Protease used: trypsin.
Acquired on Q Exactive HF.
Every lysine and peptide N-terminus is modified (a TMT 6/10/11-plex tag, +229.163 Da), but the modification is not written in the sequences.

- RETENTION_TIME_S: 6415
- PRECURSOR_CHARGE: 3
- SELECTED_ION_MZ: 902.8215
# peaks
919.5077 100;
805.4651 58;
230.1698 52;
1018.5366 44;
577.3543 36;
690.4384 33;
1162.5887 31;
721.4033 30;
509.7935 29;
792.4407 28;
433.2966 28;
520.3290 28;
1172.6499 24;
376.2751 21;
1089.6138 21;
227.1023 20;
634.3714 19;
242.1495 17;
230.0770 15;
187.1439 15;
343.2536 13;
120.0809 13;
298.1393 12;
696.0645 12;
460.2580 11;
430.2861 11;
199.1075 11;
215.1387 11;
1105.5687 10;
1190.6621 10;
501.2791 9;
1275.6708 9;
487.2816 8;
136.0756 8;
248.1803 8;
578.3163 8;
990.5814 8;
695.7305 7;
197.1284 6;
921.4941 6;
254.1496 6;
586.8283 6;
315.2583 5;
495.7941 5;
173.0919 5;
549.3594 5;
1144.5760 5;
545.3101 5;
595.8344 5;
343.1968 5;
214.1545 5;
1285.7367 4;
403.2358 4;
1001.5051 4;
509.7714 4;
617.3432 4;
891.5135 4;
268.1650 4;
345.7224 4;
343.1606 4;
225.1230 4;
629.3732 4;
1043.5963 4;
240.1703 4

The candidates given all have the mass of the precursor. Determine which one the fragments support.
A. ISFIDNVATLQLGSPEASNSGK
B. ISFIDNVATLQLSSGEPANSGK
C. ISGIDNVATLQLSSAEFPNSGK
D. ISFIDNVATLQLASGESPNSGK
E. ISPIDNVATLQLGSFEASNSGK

A; ISFIDNVATLQLGSPEASNSGK. Matches among the b and y ions: 19 for A, 14 for B, 6 for C, 14 for D and 10 for E.

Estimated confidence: almost certain
What each peak is: 919.5077 [b6], 805.4651 [b5], 230.1698 [tag ion], 1018.5366 [y8], 577.3543 [b3], 690.4384 [b4], 1162.5887 [y10], 721.4033 [y5], 792.4407 [y6], 433.2966 [y2], 520.3290 [y3], 1172.6499 [b9-H2O], 376.2751 [y1], 1089.6138 [b8], 227.1023 [internal PE], 634.3714 [y4], 242.1495 [internal LQ], 230.0770 [internal DN], 187.1439 [internal TL-CO], 343.2536 [b1], 120.0809 [Imm-F], 298.1393 [internal PEA], 430.2861 [b2], 199.1075 [internal PE-CO], 215.1387 [internal TL], 1105.5687 [y9], 1190.6621 [b9], 1275.6708 [y11], 197.1284 [internal TL-H2O], 315.2583 [a1], 173.0919 [internal AT], 549.3594 [a3], 1144.5760 [y10-H2O], 343.1968 [internal TLQ], 214.1545 [internal LQ-CO], 1285.7367 [b10-H2O], 1001.5051 [y8-NH3], 509.7714 [y8++], 617.3432 [y4-NH3], 891.5135 [a6], 343.1606 [internal IDN]